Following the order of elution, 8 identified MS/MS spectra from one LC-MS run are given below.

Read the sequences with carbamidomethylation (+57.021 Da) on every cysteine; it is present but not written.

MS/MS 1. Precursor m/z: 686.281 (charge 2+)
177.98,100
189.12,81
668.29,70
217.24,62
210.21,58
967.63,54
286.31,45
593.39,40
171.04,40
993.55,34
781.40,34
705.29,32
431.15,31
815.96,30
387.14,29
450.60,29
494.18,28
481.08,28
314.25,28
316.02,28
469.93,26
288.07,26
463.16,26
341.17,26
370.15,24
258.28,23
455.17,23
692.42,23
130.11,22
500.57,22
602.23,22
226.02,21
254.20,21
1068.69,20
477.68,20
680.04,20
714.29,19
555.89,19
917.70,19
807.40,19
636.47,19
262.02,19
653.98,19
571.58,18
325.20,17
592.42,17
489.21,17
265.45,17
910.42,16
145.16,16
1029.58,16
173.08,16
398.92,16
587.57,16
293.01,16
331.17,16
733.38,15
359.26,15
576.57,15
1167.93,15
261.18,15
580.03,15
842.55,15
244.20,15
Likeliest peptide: TDSTGEDGDFAEK (prob. 99%)
Mods: none
Formula: C55H82N14O27
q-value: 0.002
Interpreted peaks: {"y4": 494.18, "y7": 781.40, "y8": 910.42, "y9": 967.63, "y10": 1068.69, "b2": 217.24, "y1-NH3": 130.11, "y2-H2O": 258.28, "y5-NH3": 592.42, "b3-H2O": 286.31, "b4-H2O": 387.14, "a2": 189.12}

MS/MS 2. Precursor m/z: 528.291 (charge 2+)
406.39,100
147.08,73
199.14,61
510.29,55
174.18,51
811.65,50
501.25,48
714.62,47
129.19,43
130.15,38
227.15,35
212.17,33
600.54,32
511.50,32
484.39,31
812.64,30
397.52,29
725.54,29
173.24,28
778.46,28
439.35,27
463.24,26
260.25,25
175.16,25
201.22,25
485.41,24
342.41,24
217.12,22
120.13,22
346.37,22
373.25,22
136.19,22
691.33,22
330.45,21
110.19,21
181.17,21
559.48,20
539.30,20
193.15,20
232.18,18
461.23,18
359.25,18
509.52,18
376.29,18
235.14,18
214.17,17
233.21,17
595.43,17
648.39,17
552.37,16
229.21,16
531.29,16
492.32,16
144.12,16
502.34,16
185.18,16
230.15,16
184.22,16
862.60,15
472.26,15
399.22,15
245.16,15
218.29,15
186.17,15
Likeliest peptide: EDPNVQLIK (prob. 99%)
Mods: none
Formula: C46H78N12O16
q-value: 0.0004
Interpreted peaks: {"y1": 147.08, "y2": 260.25, "y3": 373.25, "y4": 501.25, "y5": 600.54, "y6": 714.62, "y7": 811.65, "y7++": 406.39, "b2": 245.16, "y1-H2O": 129.19, "b2-H2O": 227.15, "b7-H2O": 778.46, "a2": 217.12, "y4 iso1": 502.34, "y7 iso1": 812.64}

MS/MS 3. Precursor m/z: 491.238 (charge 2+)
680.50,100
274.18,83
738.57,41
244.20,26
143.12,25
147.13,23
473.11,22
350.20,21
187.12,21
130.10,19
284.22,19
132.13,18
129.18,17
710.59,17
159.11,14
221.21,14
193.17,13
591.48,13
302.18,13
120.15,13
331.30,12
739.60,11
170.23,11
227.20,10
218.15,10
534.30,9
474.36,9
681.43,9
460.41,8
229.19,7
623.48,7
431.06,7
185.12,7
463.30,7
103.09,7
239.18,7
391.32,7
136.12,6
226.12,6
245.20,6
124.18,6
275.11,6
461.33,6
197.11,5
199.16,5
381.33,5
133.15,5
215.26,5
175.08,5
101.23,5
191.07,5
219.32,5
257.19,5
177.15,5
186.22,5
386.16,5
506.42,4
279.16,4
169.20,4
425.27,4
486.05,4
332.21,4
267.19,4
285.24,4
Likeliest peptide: DWGYELAK (prob. 99%)
Mods: none
Formula: C46H64N10O14
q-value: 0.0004
Interpreted peaks: {"y1": 147.13, "y2": 218.15, "y3": 331.30, "y4": 460.41, "y5": 623.48, "y6": 680.50, "b2": 302.18, "y1-H2O": 129.18, "y1-NH3": 130.10, "b2-H2O": 284.22, "a2": 274.18, "immonium Y": 136.12, "immonium W": 159.11, "y6 iso1": 681.43}

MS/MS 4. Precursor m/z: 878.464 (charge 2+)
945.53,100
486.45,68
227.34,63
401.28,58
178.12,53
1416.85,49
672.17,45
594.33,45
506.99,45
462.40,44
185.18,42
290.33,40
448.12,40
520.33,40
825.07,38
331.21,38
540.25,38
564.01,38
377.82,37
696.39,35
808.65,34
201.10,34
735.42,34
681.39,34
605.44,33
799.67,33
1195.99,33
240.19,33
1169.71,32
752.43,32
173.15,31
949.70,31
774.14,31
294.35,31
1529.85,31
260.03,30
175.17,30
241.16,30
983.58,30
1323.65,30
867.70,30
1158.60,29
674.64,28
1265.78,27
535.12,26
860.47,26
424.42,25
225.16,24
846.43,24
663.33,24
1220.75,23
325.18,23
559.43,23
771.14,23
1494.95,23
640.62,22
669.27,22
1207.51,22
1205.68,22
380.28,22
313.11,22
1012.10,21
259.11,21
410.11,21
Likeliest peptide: ILGGGSNLVVSDSGVPER (prob. 90%)
Mods: none
Formula: C74H126N22O27
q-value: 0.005
Interpreted peaks: {"y1": 175.17, "y3": 401.28, "y8": 846.43, "y9": 945.53, "y16": 1529.85, "b2": 227.34, "b5-H2O": 380.28, "a4": 313.11}

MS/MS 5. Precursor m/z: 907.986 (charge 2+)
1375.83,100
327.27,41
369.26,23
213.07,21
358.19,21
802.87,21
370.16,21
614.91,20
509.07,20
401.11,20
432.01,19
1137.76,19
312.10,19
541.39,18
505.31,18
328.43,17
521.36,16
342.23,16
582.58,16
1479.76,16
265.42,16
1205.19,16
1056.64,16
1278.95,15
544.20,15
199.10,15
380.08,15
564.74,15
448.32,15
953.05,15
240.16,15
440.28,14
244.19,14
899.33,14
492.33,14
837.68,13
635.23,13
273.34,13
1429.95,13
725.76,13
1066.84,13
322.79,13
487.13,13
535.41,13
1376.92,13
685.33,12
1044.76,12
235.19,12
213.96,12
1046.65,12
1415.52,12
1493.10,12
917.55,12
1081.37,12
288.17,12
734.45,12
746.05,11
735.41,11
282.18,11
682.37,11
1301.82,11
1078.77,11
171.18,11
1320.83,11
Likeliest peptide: VVQLPETLSNPEVYAR (prob. 90%)
Mods: none
Formula: C81H131N21O26
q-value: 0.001
Interpreted peaks: {"y6": 734.45, "y11": 1278.95, "y12": 1375.83, "b2": 199.10, "b3": 327.27, "b4": 440.28, "y8-H2O": 917.55, "a2": 171.18, "parent-H2O++": 899.33, "y12 iso1": 1376.92}

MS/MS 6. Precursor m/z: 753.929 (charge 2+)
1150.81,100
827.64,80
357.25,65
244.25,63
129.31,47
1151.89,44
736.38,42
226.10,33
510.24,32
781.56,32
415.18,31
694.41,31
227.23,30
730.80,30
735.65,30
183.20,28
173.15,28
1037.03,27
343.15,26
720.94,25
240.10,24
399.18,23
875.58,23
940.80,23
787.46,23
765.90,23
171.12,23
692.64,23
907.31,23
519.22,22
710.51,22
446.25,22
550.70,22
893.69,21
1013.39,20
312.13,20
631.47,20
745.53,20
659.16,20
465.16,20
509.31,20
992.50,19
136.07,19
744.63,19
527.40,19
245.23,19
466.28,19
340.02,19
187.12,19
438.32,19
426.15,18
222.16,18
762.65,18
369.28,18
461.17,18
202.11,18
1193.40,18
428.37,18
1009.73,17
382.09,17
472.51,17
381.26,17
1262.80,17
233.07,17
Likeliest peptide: QDLPILPANIEGVK (prob. 95%)
Mods: none
Formula: C68H115N17O21
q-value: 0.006
Interpreted peaks: {"y8": 827.64, "y9": 940.80, "y11": 1150.81, "b2": 244.25, "b3": 357.25, "y1-H2O": 129.31, "y10++ or y5-H2O": 527.40, "y11 iso1": 1151.89}

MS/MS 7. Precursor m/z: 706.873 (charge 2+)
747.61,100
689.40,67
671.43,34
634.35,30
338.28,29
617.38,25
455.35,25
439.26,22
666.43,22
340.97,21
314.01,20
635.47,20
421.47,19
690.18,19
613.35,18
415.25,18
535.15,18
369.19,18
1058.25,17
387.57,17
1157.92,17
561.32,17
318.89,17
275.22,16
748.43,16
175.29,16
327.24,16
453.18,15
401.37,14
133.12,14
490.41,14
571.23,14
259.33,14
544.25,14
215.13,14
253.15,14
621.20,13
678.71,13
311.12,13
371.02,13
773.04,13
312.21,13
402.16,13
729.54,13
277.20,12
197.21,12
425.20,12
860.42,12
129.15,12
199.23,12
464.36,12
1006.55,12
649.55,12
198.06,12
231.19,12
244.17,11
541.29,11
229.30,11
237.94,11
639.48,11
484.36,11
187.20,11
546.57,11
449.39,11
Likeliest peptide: [Gln->pyro-Glu]-QILTNIIQSEDR (prob. 99%)
Mods: cyclisation to pyroglutamate on the N-terminus
Formula: C60H101N17O22
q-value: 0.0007
Interpreted peaks: {"y1": 175.29, "y5": 634.35, "y6": 747.61, "y7": 860.42, "b3": 338.28, "b4": 439.26, "b6": 666.43, "a2": 197.21, "y6 iso1": 748.43}

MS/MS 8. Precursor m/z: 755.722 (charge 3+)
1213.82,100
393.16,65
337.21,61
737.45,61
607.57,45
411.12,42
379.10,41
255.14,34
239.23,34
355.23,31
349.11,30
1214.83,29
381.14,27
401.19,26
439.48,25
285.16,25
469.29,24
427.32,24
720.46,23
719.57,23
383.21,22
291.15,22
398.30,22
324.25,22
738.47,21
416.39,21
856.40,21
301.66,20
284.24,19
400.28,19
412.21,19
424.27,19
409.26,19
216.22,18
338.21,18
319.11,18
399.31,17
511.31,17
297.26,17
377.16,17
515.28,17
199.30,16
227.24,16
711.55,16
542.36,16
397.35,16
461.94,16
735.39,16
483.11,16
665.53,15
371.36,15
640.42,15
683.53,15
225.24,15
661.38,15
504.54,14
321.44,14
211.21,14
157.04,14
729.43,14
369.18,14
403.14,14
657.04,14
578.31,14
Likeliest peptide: [Gln->pyro-Glu]-QIVSINTSLIPFLEHDDANR (prob. 90%)
Mods: cyclisation to pyroglutamate on the N-terminus
Formula: C100H157N27O33
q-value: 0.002
Interpreted peaks: {"y7": 856.40, "y10": 1213.82, "y10++": 607.57, "y12++": 720.46, "b2": 225.24, "b3": 324.25, "b4": 411.12, "b4-H2O": 393.16, "y10 iso1": 1214.83}

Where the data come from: Proteolysis: trypsin. For these spectra the fragmentation method was HCD. Fragments were measured at unit resolution, so match them within 0.5 m/z.